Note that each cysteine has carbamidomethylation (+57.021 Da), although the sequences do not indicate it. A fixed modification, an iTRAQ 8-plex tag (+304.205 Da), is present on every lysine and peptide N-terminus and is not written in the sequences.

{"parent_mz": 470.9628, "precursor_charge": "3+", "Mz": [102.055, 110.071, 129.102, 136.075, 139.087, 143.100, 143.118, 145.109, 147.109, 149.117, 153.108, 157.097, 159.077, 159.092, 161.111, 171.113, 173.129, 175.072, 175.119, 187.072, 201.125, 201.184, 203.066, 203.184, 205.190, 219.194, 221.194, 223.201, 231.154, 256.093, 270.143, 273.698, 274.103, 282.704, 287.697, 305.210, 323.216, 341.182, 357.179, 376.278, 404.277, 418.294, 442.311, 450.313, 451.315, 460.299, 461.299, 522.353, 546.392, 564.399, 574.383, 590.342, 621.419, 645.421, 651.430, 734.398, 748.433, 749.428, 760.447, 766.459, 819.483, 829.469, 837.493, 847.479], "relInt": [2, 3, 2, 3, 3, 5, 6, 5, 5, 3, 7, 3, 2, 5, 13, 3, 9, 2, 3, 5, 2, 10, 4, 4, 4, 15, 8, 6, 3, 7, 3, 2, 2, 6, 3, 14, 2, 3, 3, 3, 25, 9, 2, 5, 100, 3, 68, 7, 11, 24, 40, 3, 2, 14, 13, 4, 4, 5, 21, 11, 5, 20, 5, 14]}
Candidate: VGIADSLK (prob. 0.99)
Formula: C49[13C]14H111N15[15N]2O18; Share of listed intensity explained: 71%; Bond coverage: 7 of 7; Protein match: quinolinate synthase (PTTT1_LOCUS22030, A0A8J9X3B7); Protein's organism: Phaeodactylum tricornutum; Observed mass: 1409.867 Da
Peak assignments:
451.315	y(1)
564.399	y(2)
282.704	y(2)^2
651.430	y(3)
766.459	y(4)
837.493	y(5)
404.277	b(1)
461.299	b(2)
574.383	b(3)
645.421	b(4)
760.447	b(5)
847.479	b(6)
749.428	y(4)-17
819.483	y(5)-18
829.469	b(6)-18
546.392	a(3)
143.118	int(GI-28)
159.077	int(AD-28)
171.113	int(GI)
175.072	int(DS-28)
187.072	int(AD)
203.066	int(DS)
256.093	int(ADS-18)
274.103	int(ADS)
305.210	intact tag

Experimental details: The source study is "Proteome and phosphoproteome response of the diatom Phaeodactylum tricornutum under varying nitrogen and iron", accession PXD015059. Taxonomy: Phaeodactylum tricornutum. Experimental condition: material: cells. Digested with trypsin. Recorded on LTQ Orbitrap Velos.